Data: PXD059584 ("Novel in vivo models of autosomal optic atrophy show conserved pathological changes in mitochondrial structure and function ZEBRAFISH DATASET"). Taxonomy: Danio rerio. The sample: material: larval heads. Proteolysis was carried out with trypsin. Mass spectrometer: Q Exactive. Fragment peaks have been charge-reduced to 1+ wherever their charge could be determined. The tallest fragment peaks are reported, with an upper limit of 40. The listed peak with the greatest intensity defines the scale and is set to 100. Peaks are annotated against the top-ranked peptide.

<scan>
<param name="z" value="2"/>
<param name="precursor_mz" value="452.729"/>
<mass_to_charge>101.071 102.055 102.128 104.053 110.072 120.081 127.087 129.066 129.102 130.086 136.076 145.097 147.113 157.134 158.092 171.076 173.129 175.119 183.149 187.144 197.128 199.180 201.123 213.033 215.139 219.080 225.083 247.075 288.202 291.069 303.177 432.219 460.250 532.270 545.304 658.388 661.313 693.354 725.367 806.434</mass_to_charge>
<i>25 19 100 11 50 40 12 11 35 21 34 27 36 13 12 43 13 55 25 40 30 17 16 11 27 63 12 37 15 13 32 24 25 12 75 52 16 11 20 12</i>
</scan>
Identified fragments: 175.119 = y1, 303.177 = y2, 432.219 = y3, 545.304 = y4, 658.388 = y5, 247.075 = b2, 158.092 = y1-NH3, 219.080 = a2, 101.071 = Imm-Q, 102.055 = Imm-E, 104.053 = Imm-M
Possible identities: {"DMIIEQR": 0.98}
Modified residues: none
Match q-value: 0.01
Protein match: Vigilin (hdlbpa, A0A8M2BDG6)
Species: Danio rerio
Order not shown by the fragments: D1-M2